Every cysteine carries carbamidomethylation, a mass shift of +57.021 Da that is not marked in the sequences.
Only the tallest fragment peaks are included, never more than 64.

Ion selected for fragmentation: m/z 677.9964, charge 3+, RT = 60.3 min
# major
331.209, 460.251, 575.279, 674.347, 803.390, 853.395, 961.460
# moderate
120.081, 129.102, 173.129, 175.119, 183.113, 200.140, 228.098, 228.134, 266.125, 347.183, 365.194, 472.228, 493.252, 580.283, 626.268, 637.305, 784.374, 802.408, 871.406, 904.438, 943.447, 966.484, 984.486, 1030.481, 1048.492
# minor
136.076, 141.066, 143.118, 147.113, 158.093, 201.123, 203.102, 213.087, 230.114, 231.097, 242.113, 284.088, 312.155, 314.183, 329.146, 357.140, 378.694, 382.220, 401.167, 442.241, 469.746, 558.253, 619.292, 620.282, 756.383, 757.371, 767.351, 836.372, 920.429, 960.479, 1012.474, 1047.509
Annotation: y1 +R (175.119); y3 +GV (331.209); y4 +E (460.251); y5 +D (575.279); y6 +V (674.347); y7 +Q[Deamidated] (803.390); y8 +T (904.438); y9 +G (961.460); y10 +S (1048.492); b2 +NL (228.134); b3 +H (365.194); b4 +Q (493.252); b5 +S (580.283); b6 +G (637.305); b7 +F (784.374); b8 +S (871.406); b9 +L (984.486); y1-NH3 (158.093); y3-NH3 (314.183); y4-H2O (442.241); y5-NH3 (558.253); y9-H2O (943.447); y9-H2O++ (472.228); y10-H2O (1030.481); b3-H2O (347.183); b6-H2O (619.292); b6-NH3 (620.282); b7-NH3 (767.351); b8-H2O (853.395); b9-H2O (966.484); b18-H2O++ (920.429); a2 (200.140); a7 (756.383); internal SL-CO (173.129); internal SL-H2O (183.113); internal SL (201.123); internal TQ[Deamidated]-CO (203.102); internal TQ[Deamidated]-H2O (213.087); internal TQ[Deamidated] (231.097); internal HQ (266.125); internal VDEG (401.167); imm. F (120.081)
Candidate peptides: {"NLHQSGFSLSGTQ[Deamidated]VDEGVR": 0.99}
Mods: deamidation on Q13; Formula: C85H134N26O32; Calculated monoisotopic mass: 2030.9657 Da; Precursor error: +0.8 ppm; Matched intensity: 86%; Bonds covered: 16 of 18; Species: Homo sapiens; Measured neutral mass: 2030.967 Da

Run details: Taxon: Homo sapiens. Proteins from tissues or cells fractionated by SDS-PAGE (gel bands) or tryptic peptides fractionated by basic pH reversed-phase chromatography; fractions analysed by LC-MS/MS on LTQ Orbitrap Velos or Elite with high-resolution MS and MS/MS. Sample details: clinical group: histologically normal; time: fetal; material: brain; extract: basic reversed-phase peptide fractionation; method: basic reversed-phase fractionation, LTQ Orbitrap Elite; fraction: 02. Proteins were cut into peptides with trypsin. Fragmentation was carried out by HCD.